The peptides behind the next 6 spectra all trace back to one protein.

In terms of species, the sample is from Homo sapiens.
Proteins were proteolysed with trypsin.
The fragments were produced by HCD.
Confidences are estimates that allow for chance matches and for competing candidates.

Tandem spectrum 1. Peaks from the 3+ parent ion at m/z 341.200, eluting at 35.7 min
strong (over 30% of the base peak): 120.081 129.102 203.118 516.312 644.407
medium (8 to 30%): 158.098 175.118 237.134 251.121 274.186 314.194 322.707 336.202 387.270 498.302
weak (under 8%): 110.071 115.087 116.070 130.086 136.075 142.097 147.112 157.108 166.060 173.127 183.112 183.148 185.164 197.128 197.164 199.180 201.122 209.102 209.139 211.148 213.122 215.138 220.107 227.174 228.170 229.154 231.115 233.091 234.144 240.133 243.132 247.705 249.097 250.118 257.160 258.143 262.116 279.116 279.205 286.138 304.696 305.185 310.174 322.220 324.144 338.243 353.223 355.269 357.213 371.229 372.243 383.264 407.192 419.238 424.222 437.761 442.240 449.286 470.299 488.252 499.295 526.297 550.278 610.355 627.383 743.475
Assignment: FMVKEIVR (very high, 99%)
Interpreted peaks: 120.081 is imm F, 157.108 is y(1)-H2O, 175.118 is y(1), 215.138 is internal EI-CO, 228.170 is internal VK, 231.115 is internal MV, 240.133 is internal KE-H2O, 243.132 is internal EI, 251.121 is a(2), 257.160 is y(2)-NH3, 258.143 is internal KE, 274.186 is y(2), 279.116 is b(2), 314.194 is y(5)-NH3²⁺, 322.707 is y(5)²⁺, 357.213 is internal VKE, 371.229 is internal KEI, 372.243 is y(6)²⁺, 387.270 is y(3), 437.761 is y(7)²⁺, 470.299 is internal VKEI, 488.252 is internal MVKE, 498.302 is y(4)-H2O, 516.312 is y(4), 627.383 is y(5)-NH3, 644.407 is y(5), 743.475 is y(6)

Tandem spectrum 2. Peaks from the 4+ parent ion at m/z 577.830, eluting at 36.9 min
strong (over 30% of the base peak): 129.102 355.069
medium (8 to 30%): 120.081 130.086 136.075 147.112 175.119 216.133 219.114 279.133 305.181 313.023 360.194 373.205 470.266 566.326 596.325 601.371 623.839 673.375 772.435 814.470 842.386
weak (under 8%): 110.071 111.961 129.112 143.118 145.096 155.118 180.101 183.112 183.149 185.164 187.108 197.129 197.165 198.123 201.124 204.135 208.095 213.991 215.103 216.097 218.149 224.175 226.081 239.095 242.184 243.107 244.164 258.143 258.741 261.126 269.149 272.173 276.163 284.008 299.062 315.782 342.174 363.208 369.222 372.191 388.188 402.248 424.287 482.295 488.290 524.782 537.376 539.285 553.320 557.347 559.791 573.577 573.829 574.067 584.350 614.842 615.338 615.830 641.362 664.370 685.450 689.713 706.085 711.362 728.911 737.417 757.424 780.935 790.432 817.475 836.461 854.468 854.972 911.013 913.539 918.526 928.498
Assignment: KLM[+15.9949]VIFSKVDVNTDRKISAK (very high, 99%)
Interpreted peaks: 120.081 is imm F, 129.102 is y(1)-H2O, 129.112 is imm R, 130.086 is y(1)-NH3, 147.112 is y(1), 201.124 is y(2)-NH3, 218.149 is y(2), 224.175 is b(2)-H2O, 242.184 is b(2), 305.181 is y(3), 360.194 is internal LM[+15.9949]V, 372.191 is b(3)-NH3, 424.287 is b(4)-CH4SO, 488.290 is b(4), 537.376 is b(5)-CH4SO, 566.326 is y(10)²⁺, 573.577 is precursor-NH3⁴⁺, 573.829 is precursor-NH3⁴⁺ M+1, 584.350 is b(5)-NH3, 601.371 is b(5), 614.842 is y(11)-H2O²⁺, 615.338 is y(11)-H2O²⁺ M+1, 623.839 is y(11)²⁺, 664.370 is y(12)-H2O²⁺, 673.375 is y(12)²⁺, 689.713 is y(18)³⁺, 728.911 is y(13)-NH3²⁺, 737.417 is y(13)²⁺, 780.935 is y(14)²⁺, 817.475 is y(7), 854.468 is y(15)²⁺, 854.972 is y(15)²⁺ M+1, 911.013 is y(16)²⁺, 918.526 is y(8)

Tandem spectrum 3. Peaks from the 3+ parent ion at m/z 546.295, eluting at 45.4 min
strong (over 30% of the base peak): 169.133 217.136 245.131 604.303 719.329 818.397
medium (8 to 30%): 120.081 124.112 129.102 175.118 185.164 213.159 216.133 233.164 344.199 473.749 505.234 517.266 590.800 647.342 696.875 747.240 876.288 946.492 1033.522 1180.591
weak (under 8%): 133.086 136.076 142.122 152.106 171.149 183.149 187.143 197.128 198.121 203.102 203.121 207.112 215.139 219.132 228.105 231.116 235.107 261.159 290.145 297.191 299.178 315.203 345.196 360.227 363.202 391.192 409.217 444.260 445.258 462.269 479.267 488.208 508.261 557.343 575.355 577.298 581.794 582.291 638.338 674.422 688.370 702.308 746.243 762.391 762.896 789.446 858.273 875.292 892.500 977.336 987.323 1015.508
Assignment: LMVIFSKVDVNTDR (very high, 99%)
Interpreted peaks: 120.081 is imm F, 175.118 is y(1), 185.164 is internal VI-CO, 198.121 is internal SK-H2O, 203.121 is internal MV-CO, 207.112 is internal FS-CO, 213.159 is internal VI, 216.133 is internal SK, 217.136 is a(2), 231.116 is internal MV, 233.164 is internal IF-CO, 235.107 is internal FS, 245.131 is b(2), 261.159 is internal IF, 290.145 is y(2), 297.191 is internal SKV-H2O, 315.203 is internal SKV, 344.199 is b(3), 360.227 is internal VIF, 363.202 is internal FSK, 391.192 is y(3), 462.269 is internal FSKV, 473.749 is y(8)²⁺, 488.208 is y(4)-NH3, 505.234 is y(4), 508.261 is y(9)-H2O²⁺, 517.266 is y(9)²⁺, 581.794 is y(10)-H2O²⁺, 582.291 is y(10)-NH3²⁺, 590.800 is y(10)²⁺, 604.303 is y(5), 638.338 is y(11)-H2O²⁺, 647.342 is y(11)²⁺, 696.875 is y(12)²⁺, 702.308 is y(6)-NH3, 719.329 is y(6), 762.391 is y(13)²⁺, 762.896 is y(13)²⁺ M+1, 818.397 is y(7), 946.492 is y(8), 1015.508 is y(9)-H2O, 1033.522 is y(9), 1180.591 is y(10)

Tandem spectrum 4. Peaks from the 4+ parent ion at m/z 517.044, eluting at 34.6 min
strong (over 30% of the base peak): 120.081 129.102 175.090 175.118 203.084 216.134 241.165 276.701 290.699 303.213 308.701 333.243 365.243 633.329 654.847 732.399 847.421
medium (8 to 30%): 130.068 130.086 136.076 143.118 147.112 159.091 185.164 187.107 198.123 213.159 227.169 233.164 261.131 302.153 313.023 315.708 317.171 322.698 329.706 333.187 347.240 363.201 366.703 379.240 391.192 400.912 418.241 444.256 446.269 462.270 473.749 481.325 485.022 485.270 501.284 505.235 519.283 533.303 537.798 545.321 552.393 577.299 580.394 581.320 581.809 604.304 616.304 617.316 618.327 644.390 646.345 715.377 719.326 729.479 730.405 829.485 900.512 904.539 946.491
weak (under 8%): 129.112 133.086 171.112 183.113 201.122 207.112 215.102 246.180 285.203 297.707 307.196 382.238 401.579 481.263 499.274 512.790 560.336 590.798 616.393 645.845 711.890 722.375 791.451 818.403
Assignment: RKLM[+15.9949]VIFSKVDVNTDRK (very high, 99%)
Interpreted peaks: 120.081 is imm F, 129.102 is y(1)-H2O, 129.112 is a(1), 130.086 is y(1)-NH3, 147.112 is y(1), 285.203 is b(2), 303.213 is y(2), 317.171 is y(5)²⁺, 322.698 is b(5)²⁺, 363.201 is internal FSK, 366.703 is y(6)²⁺, 379.240 is b(6)²⁺, 418.241 is y(3), 462.270 is internal FSKV, 473.749 is y(8)²⁺, 481.325 is b(4)-CH4SO, 512.790 is precursor-NH3⁴⁺, 519.283 is y(4), 537.798 is y(9)²⁺, 545.321 is b(4), 560.336 is b(9)²⁺, 580.394 is b(5)-CH4SO, 616.304 is y(5)-NH3, 616.393 is a(5), 633.329 is y(5), 644.390 is b(5), 645.845 is y(11)-H2O²⁺, 654.847 is y(11)²⁺, 715.377 is y(6)-NH3, 732.399 is y(6), 847.421 is y(7), 904.539 is b(7), 946.491 is y(8)

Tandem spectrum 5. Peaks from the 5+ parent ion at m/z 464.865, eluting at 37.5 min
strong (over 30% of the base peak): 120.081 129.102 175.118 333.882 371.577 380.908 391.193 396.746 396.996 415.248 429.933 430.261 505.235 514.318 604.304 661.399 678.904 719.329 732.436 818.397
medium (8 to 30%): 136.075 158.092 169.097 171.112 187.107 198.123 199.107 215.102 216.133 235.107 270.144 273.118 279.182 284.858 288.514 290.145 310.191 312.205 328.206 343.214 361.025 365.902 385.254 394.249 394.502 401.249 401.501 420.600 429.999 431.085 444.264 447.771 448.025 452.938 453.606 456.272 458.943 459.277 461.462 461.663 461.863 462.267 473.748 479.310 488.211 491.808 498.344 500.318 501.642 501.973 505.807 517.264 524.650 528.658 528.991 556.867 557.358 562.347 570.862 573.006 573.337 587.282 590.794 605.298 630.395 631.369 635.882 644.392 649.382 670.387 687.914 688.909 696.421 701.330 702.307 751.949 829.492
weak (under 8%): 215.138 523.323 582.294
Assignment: RSRRKLMVIFSKVDVNTDR (very high, 99%)
Interpreted peaks: 120.081 is imm F, 158.092 is y(1)-NH3, 175.118 is y(1), 187.107 is internal VD-CO, 198.123 is internal SK-H2O, 215.102 is internal VD, 216.133 is internal SK, 235.107 is internal FS, 273.118 is y(2)-NH3, 290.145 is y(2), 310.191 is b(7)³⁺, 343.214 is b(8)³⁺, 380.908 is b(9)³⁺, 391.193 is y(3), 429.933 is b(10)³⁺, 456.272 is b(7)-NH3²⁺, 458.943 is b(11)³⁺, 459.277 is b(11)³⁺ M+1, 461.462 is precursor-NH3⁵⁺, 461.663 is precursor-NH3⁵⁺ M+1, 461.863 is precursor-NH3⁵⁺ M+2, 462.267 is internal FSKV, 473.748 is y(8)²⁺, 488.211 is y(4)-NH3, 501.642 is b(12)³⁺, 501.973 is b(12)³⁺ M+1, 505.235 is y(4), 505.807 is b(8)-NH3²⁺, 514.318 is b(8)²⁺, 517.264 is y(9)²⁺, 562.347 is b(9)-NH3²⁺, 570.862 is b(9)²⁺, 573.006 is b(14)³⁺, 573.337 is b(14)³⁺ M+1, 582.294 is y(10)-NH3²⁺, 587.282 is y(5)-NH3, 590.794 is y(10)²⁺, 604.304 is y(5), 635.882 is b(10)-NH3²⁺, 644.392 is b(10)²⁺, 678.904 is b(11)-H2O²⁺, 687.914 is b(11)²⁺, 702.307 is y(6)-NH3, 719.329 is y(6), 751.949 is b(12)²⁺, 818.397 is y(7)

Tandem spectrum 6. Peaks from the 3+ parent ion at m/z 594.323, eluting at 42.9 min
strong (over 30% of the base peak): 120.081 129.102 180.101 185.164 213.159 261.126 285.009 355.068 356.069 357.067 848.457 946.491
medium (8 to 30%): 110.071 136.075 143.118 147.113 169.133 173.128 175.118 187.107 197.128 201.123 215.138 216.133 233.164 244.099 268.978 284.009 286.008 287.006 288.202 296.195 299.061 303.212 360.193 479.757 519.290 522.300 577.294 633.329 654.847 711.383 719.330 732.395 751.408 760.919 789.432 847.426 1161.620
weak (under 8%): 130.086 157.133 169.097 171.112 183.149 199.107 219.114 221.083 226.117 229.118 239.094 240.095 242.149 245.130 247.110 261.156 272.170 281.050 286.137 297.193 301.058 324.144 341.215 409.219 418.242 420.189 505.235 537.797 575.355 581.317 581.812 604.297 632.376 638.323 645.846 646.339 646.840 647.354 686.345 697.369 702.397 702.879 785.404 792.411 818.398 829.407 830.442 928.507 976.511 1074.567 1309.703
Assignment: LM[+15.9949]VIFSKVDVNTDRK (very high, 99%)
Interpreted peaks: 120.081 is imm F, 129.102 is y(1)-H2O, 130.086 is y(1)-NH3, 147.113 is y(1), 197.128 is b(2)-CH4SO, 261.126 is b(2), 296.195 is b(3)-CH4SO, 303.212 is y(2), 360.193 is b(3), 418.242 is y(3), 519.290 is y(4), 537.797 is y(9)²⁺, 581.317 is y(10)²⁺, 633.329 is y(5), 645.846 is y(11)-H2O²⁺, 646.339 is y(11)-NH3²⁺, 646.840 is y(11)-NH3²⁺ M+1, 654.847 is y(11)²⁺, 702.879 is y(12)-NH3²⁺, 711.383 is y(12)²⁺, 732.395 is y(6), 760.919 is y(13)²⁺, 829.407 is y(7)-H2O, 847.426 is y(7), 946.491 is y(8), 1161.620 is y(10)

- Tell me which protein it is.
  45 kDa calcium-binding protein (SDF4, Q9BRK5).

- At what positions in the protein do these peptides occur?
  RSRRKLMVIFSKVDVNTDR (98-116), RKLMVIFSKVDVNTDRK (101-117), KLMVIFSKVDVNTDRKISAK (102-121), LMVIFSKVDVNTDR (103-116), LMVIFSKVDVNTDRK (103-117), FMVKEIVR (236-243).

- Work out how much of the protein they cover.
  They cover 9% of the protein, 32 of its 362 residues.